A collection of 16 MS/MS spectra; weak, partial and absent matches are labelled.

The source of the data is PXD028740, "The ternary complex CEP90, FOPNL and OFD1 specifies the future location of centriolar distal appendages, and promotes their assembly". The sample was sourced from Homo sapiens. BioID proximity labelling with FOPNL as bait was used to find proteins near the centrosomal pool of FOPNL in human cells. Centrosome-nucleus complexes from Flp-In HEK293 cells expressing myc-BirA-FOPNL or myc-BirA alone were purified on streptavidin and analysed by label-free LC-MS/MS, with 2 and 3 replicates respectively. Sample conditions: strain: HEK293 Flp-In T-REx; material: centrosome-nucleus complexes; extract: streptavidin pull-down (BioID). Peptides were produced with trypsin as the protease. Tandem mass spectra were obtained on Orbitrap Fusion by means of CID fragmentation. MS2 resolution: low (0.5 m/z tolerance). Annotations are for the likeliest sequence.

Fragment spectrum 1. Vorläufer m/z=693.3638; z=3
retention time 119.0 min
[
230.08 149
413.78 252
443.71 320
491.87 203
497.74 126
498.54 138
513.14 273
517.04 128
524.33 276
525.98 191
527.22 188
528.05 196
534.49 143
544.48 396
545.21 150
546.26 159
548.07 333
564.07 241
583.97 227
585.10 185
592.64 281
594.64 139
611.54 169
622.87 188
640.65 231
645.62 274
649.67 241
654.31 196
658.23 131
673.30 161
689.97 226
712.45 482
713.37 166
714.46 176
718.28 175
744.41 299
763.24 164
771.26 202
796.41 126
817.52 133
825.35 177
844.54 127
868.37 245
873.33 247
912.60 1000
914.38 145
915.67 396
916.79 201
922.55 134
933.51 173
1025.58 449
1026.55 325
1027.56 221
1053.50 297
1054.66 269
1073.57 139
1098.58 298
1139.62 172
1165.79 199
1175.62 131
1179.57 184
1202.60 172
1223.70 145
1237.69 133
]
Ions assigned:
611.54	y5
712.45	y6 +T
912.60	y8 +SI
1025.58	y9 +I
654.31	y12++ +NPA
544.48	b5
491.87	b9++
1053.50	b10 +A
583.97	b11++ +I
825.35	y7 or y15++
713.37	y6 isotope
1026.55	y9 isotope
Suggested sequence: VELSDVQNPAISITENVLH (fairly confident)
Elemental formula: C90H148N24O32
Precursor error: +0.2 ppm
Bond coverage: 7 of 18
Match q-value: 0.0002
Measured neutral mass: 2077.070 Da

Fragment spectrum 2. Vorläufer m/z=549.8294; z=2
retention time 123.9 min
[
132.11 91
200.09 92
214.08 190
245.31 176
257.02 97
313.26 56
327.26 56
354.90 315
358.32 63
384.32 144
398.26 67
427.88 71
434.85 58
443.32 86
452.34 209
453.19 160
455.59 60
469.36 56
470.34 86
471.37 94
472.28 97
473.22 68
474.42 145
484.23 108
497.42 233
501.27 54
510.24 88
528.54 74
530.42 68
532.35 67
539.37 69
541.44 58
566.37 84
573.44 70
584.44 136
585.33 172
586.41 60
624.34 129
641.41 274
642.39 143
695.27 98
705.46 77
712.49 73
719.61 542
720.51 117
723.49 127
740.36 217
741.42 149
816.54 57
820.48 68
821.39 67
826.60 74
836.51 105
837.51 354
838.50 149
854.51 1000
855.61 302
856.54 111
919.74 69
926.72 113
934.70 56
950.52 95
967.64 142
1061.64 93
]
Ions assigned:
132.11	y1 +L
245.31	y2 +I
214.08	b2 +VN
327.26	b3 +L
384.32	b4 +G
497.42	b5 +L
584.44	b6 +S
641.41	b7 +G
740.36	b8 +V
854.51	b9 +N
967.64	b10 +I
566.37	b6-H2O
624.34	b7-NH3
723.49	b8-NH3
836.51	b9-H2O
837.51	b9-NH3
950.52	b10-NH3
469.36	a5
712.49	a8
826.60	a9
642.39	b7 isotope
838.50	b9-NH3 isotope
855.61	b9 isotope
Suggested sequence: VNLGLSGVNIL (confident)
Elemental formula: C49H87N13O15
Precursor error: -0.2 ppm
Bond coverage: 9 of 10
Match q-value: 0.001
Measured neutral mass: 1097.644 Da

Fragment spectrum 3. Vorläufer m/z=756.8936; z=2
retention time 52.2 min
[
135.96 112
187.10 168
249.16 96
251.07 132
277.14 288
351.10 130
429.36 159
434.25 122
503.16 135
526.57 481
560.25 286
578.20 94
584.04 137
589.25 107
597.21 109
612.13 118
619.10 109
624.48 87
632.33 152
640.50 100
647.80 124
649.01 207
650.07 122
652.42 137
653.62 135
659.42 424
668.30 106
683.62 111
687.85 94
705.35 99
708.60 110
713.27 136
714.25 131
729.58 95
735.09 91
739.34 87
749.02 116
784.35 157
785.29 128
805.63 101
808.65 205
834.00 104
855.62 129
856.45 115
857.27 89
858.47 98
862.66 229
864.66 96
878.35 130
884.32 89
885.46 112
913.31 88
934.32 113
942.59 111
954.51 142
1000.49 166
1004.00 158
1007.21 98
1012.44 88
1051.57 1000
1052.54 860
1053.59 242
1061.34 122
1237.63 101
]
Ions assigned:
713.27	y7
784.35	y8 +A
954.51	y10 +VA
1051.57	y11 +P
526.57	y11++
277.14	b2 +LY
249.16	a2
434.25	a4
135.96	Y immonium
Suggested sequence: LYGQPVAAGDTPAPR (confident)
Elemental formula: C67H105N19O21
Precursor error: -0.4 ppm
Bond coverage: 5 of 14
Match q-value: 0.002
Measured neutral mass: 1511.773 Da

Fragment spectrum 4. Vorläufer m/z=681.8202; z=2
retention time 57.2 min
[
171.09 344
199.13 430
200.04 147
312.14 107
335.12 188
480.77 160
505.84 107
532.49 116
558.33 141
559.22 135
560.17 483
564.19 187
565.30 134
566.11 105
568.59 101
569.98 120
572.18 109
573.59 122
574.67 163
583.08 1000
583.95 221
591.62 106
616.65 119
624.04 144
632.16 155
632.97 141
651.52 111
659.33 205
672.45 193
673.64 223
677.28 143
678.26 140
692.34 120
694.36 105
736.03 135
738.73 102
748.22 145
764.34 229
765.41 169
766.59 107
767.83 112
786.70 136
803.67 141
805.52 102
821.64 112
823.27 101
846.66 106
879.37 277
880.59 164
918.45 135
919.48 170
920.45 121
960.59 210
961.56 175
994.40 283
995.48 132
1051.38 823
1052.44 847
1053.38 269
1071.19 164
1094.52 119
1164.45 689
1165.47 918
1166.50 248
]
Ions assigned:
335.12	y2 +C[Carbamidomethyl]R
564.19	y4 +ND
677.28	y5 +L
764.34	y6 +S
879.37	y7 +D
994.40	y8 +D
1051.38	y9 +G
1164.45	y10 +L
583.08	y10++
199.13	b2 +VV
312.14	b3 +L
171.09	a2
995.48	y8 isotope
Suggested sequence: VVLGDDSLNDC[Carbamidomethyl]R (confident)
Elemental formula: C54H91N17O22S
Precursor error: +1.0 ppm
Bond coverage: 8 of 11
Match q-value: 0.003
Measured neutral mass: 1361.626 Da

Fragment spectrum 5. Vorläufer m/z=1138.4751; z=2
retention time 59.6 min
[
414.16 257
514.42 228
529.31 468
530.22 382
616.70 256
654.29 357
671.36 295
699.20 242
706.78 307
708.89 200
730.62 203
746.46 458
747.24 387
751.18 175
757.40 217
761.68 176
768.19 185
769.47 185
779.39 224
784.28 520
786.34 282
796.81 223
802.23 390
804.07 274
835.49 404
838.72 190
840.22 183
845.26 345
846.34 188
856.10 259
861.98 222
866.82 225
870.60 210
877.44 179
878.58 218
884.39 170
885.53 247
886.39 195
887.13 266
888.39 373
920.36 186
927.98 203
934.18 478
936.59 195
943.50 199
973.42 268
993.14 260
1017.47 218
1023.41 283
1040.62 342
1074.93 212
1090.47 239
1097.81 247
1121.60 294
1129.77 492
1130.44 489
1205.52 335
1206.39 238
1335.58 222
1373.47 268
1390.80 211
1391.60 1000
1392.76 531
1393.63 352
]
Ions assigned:
529.31	y4
1205.52	y10
1391.60	y12 +GE
414.16	b5
671.36	b7 +EQ
786.34	b8 +D
885.53	b9 +V
654.29	b7-NH3
1129.77	p-H2O++
1206.39	y10 isotope
1392.76	y12 isotope
Suggested sequence: GADGLEQDVGETEDDESPEQR (fairly confident)
Elemental formula: C89H138N26O44
Precursor error: -0.2 ppm
Bond coverage: 6 of 20
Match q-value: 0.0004
Measured neutral mass: 2274.936 Da

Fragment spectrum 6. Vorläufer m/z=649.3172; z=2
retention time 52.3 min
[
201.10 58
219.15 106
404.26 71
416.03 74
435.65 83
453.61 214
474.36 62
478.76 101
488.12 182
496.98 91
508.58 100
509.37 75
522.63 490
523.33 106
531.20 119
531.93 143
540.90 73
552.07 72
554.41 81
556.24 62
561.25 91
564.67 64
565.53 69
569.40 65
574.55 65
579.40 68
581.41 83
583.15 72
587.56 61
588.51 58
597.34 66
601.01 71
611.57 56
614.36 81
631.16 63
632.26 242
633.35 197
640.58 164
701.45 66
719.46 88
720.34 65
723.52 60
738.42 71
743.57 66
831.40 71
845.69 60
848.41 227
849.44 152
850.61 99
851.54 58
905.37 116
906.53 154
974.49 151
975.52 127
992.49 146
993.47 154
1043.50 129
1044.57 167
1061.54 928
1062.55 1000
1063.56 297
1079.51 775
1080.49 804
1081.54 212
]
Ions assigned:
219.15	y2 +IS
579.40	y6
404.26	b3 +KFQ
632.26	b5 +DL
719.46	b6 +S
848.41	b7 +E
905.37	b8 +G
992.49	b9 +S
496.98	b9++
1079.51	b10 +S
201.10	y2-H2O
561.25	y6-H2O
614.36	b5-H2O
701.45	b6-H2O
831.40	b7-NH3
974.49	b9-H2O
1061.54	b10-H2O
1062.55	b10-NH3
640.58	p-H2O++
849.44	b7 isotope
1063.56	b10-NH3 isotope
Suggested sequence: KFQDLSEGSSIS (confident)
Elemental formula: C55H88N14O22
Precursor error: +0.1 ppm
Bond coverage: 7 of 11
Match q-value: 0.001
Measured neutral mass: 1296.620 Da

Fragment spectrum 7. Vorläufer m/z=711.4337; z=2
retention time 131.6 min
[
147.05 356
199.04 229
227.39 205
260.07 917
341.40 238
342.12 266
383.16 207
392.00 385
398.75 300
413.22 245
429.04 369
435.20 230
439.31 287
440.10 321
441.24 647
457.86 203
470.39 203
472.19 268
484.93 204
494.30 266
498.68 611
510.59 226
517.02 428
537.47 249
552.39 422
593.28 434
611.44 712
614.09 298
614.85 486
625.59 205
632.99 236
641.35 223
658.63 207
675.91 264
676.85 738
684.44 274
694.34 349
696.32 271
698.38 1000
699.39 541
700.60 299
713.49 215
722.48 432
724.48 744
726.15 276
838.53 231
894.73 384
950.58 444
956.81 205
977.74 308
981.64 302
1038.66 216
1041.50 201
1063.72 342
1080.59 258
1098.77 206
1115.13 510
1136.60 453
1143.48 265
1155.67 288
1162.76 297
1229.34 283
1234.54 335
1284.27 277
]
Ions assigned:
147.05	y1 +Q
260.07	y2 +I
472.19	y4 +LV
698.38	y6 +PE
981.64	y9 +IGL
1080.59	y10 +V
342.12	b3 +LLD
441.24	b4 +V
611.44	b6 +IG
724.48	b7 +L
950.58	b9 +PE
1063.72	b10 +L
1162.76	b11 +V
199.04	a2
413.22	a4
699.39	y6 isotope
Suggested sequence: LLDVIGLPELVIQ (confident)
Elemental formula: C67H116N14O19
Precursor error: -0.9 ppm
Bond coverage: 8 of 12
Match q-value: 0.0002
Measured neutral mass: 1420.853 Da

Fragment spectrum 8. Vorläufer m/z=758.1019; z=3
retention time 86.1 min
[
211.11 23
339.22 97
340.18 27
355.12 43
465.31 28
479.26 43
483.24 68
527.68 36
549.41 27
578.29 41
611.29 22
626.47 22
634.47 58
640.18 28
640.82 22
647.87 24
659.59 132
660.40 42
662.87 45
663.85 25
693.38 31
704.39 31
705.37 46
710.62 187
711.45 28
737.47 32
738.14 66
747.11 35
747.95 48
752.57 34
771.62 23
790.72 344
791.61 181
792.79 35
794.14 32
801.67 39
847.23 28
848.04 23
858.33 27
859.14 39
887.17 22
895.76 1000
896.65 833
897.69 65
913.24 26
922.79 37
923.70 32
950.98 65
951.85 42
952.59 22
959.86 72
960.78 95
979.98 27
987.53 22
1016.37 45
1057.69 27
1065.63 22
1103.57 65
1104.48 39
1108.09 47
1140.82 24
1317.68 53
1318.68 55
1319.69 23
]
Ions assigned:
662.87	y12++
790.72	y15++ +PAS
847.23	y16++ +I
895.76	y17++ +P
1108.09	y21++
355.12	b4
483.24	b5 +Q
693.38	b7 +PI
Suggested sequence: GSPLQPIPASPPPQIPPGLRPR (leaning)
Measured neutral mass: 2271.284 Da

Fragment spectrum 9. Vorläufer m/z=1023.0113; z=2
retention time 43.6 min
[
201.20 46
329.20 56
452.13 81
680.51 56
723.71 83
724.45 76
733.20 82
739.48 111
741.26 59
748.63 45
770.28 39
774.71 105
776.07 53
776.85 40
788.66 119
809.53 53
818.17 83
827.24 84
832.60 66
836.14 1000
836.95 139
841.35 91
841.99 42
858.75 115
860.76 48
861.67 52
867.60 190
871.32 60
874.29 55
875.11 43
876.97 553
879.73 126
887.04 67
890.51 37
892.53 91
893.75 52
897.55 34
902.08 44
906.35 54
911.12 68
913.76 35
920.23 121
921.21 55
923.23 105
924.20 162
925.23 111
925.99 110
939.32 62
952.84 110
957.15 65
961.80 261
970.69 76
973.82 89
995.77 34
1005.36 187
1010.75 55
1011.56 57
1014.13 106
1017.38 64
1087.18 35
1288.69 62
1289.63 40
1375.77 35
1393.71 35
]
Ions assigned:
452.13	y5
1288.69	y14
836.14	y18++
879.73	y19++ +S
923.23	y20++ +S
201.20	b2 +TV
1393.71	b15
1017.38	y12-H2O
1014.13	p-H2O++
1289.63	y14 isotope
Suggested sequence: TVSSPPTSPRPGSAATVSASTS (confident)
Elemental formula: C84H141N25O34
Precursor error: +0.4 ppm
Bond coverage: 6 of 21
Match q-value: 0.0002
Measured neutral mass: 2044.008 Da

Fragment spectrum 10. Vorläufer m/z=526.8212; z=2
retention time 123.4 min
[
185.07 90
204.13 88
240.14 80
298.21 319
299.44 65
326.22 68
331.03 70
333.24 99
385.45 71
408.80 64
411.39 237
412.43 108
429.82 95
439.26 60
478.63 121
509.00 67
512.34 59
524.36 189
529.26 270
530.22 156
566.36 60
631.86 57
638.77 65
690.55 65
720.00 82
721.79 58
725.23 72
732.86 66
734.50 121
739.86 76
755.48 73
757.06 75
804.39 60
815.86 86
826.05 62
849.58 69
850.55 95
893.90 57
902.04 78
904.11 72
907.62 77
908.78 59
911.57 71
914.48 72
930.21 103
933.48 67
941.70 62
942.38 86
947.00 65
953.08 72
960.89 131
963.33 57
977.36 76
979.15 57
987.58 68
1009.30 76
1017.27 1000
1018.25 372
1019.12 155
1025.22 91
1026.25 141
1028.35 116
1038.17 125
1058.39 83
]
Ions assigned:
204.13	y2 +QG
333.24	y3 +E
529.26	y5 +PV
755.48	y7 +LL
185.07	b2 +AL
298.21	b3 +L
411.39	b4 +L
524.36	b5 +L
849.58	b8 +PVE
850.55	y8-H2O
Suggested sequence: ALLLLPVEQG (confident)
Elemental formula: C49H85N11O14
Precursor error: +0.1 ppm
Bond coverage: 6 of 9
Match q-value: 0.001
Measured neutral mass: 1051.628 Da

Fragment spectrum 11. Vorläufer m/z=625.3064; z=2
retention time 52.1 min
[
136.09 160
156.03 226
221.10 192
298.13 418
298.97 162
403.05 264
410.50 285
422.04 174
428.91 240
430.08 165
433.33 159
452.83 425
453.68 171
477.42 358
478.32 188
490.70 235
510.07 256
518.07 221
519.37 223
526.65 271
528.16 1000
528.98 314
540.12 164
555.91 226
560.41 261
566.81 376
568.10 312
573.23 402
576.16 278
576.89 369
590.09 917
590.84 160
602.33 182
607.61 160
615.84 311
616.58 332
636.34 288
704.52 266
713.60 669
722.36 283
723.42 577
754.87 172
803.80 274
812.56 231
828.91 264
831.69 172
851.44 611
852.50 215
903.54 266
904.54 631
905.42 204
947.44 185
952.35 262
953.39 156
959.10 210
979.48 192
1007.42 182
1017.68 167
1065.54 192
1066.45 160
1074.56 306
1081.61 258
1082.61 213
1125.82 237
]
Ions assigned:
156.03	y1 +H
722.36	y7
851.44	y8 +E
1081.61	y10 +ET
590.09	y11++ +P
528.16	b5
298.13	y3 or b3
952.35	b9 or y9
616.58	p-H2O++
528.98	b5 isotope
852.50	y8 isotope
1082.61	y10 isotope
Suggested sequence: APETEPIDVAAH (confident)
Elemental formula: C54H84N14O20
Precursor error: -0.3 ppm
Bond coverage: 5 of 11
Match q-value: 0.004
Measured neutral mass: 1248.598 Da

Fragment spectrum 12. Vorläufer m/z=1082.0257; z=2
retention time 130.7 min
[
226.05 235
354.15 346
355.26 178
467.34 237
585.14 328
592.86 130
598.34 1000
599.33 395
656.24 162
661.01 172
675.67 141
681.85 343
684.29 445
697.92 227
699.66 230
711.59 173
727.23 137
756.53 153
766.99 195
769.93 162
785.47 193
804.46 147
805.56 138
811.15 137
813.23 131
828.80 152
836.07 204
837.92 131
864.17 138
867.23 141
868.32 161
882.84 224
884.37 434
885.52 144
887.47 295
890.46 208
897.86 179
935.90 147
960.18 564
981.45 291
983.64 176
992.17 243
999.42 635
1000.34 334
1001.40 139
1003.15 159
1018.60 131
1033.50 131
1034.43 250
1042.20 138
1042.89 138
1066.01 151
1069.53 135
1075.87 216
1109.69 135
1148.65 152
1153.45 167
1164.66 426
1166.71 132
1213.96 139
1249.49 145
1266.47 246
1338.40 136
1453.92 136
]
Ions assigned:
598.34	y5
1164.66	y11
585.14	b6
684.29	b7 +V
813.23	b8 +E
884.37	b9 +A
999.42	b10 +D
1153.45	b12 +PG
1266.47	b13 +L
981.45	b10-H2O
656.24	a7
599.33	y5 isotope
885.52	b9 isotope
1000.34	b10 isotope
Suggested sequence: DPEAGDVEADPGLADLPQQLL (fairly confident)
Elemental formula: C93H147N23O36
Precursor error: -0.5 ppm
Bond coverage: 8 of 20
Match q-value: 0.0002
Measured neutral mass: 2162.037 Da

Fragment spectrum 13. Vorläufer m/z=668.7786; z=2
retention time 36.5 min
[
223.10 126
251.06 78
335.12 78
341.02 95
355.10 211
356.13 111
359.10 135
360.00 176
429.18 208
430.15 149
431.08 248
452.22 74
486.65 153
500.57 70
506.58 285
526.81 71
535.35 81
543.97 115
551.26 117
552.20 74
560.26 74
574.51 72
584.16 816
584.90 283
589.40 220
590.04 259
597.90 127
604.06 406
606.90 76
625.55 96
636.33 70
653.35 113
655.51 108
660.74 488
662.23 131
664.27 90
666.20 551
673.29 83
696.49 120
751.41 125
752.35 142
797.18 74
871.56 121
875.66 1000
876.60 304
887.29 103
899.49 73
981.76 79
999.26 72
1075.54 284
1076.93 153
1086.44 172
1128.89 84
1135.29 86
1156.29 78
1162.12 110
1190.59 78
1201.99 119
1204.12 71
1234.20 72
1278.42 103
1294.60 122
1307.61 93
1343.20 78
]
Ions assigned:
335.12	y2 +C[Carbamidomethyl]R
551.26	y4 +TD
664.27	y5 +I
751.41	y6 +S
999.26	y8 +TM[Oxidation]
500.57	y8++
1086.44	y9 +S
543.97	y9++
625.55	y10++ +Y
251.06	b2 +SY
673.29	b6
887.29	b8 +IT
223.10	a2
660.74	p-NH3++
Suggested sequence: SYSTM[Oxidation]SITDC[Carbamidomethyl]R (confident)
Elemental formula: C52H85N15O22S2
Precursor error: -0.6 ppm
Bond coverage: 8 of 10
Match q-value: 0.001
Measured neutral mass: 1335.543 Da

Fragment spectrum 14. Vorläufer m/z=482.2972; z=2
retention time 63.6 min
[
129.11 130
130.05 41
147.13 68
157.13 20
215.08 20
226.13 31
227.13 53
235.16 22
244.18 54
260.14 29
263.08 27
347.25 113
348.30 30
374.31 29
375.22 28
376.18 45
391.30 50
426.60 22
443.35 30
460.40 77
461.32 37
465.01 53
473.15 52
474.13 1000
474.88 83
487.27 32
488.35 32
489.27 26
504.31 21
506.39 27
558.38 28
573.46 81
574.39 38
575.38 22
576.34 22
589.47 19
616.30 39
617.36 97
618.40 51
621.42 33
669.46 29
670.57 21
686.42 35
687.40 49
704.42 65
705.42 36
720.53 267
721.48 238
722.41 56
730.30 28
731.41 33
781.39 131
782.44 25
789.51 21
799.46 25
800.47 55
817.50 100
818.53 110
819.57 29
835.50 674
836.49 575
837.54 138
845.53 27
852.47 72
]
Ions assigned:
147.13	y1 +K
260.14	y2 +L
347.25	y3 +S
460.40	y4 +L
573.46	y5 +L
720.53	y6 +F
835.50	y7 +D
244.18	b2 +KD
391.30	b3 +F
504.31	b4 +L
617.36	b5 +L
704.42	b6 +S
817.50	b7 +L
129.11	y1-H2O
443.35	y4-NH3
818.53	y7-NH3
226.13	b2-H2O
227.13	b2-NH3
487.27	b4-NH3
686.42	b6-H2O
687.40	b6-NH3
799.46	b7-H2O
800.47	b7-NH3
789.51	a7
474.13	p-NH3++
574.39	y5 isotope
618.40	b5 isotope
705.42	b6 isotope
819.57	y7-NH3 isotope
Suggested sequence: KDFLLSLK (confident)
Elemental formula: C46H78N10O12
Precursor error: -0.2 ppm
Bond coverage: 7 of 7
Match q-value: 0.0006
Measured neutral mass: 962.580 Da

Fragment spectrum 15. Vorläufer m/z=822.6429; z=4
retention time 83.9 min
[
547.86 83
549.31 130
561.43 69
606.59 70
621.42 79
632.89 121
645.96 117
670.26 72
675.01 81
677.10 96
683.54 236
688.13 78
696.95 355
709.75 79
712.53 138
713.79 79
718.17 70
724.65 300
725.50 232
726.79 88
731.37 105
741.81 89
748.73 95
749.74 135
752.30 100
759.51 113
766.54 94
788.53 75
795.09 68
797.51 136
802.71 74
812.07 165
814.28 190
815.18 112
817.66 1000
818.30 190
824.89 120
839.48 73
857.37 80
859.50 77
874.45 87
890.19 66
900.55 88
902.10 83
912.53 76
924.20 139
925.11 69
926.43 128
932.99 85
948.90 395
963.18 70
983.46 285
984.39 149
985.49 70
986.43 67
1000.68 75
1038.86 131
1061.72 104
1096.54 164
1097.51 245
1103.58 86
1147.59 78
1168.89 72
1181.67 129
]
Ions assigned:
752.30	y7
839.48	y8 +S
926.43	y9 +S
983.46	y10 +G
696.95	y14++
824.89	y17++ +AGQ
932.99	y19++ +SE
1103.58	y22++ +VLE
712.53	b13++
948.90	b18++
1096.54	y11 or b21++
1181.67	b11 or b23++
818.30	p-H2O++++
984.39	y10 isotope
Suggested sequence: VMSNLVEHN[Deamidated]GVLESEAGQPQALGSSGTC[Carbamidomethyl]SSLK (tentative) / VMSN[Deamidated]LVEHNGVLESEAGQPQALGSSGTC[Carbamidomethyl]SSLK (doubtful)
The site of the modification is ambiguous.
Measured neutral mass: 3286.542 Da

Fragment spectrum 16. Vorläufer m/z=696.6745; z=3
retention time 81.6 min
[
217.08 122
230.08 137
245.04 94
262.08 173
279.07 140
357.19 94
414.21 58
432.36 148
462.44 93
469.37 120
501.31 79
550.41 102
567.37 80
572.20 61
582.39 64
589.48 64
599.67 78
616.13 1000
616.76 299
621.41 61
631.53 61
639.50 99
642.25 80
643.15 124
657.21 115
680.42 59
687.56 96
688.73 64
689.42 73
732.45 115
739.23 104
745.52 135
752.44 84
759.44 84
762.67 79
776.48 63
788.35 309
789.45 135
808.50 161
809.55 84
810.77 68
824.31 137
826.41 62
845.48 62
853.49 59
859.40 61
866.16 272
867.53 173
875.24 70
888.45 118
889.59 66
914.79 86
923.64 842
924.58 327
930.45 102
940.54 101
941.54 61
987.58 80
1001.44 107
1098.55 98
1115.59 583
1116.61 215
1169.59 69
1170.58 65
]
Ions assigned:
432.36	y4
788.35	y8
230.08	b2 +TQ
657.21	b7
859.40	b9 +DS
930.45	b10 +A
1169.59	b13-H2O
776.48	b17-H2O++
789.45	y8 isotope
Suggested sequence: TQPSSGVDSAVGTLPATSPQST (fairly confident)
Elemental formula: C86H142N24O36
Precursor error: -0.1 ppm
Bond coverage: 6 of 21
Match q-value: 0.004
Measured neutral mass: 2087.002 Da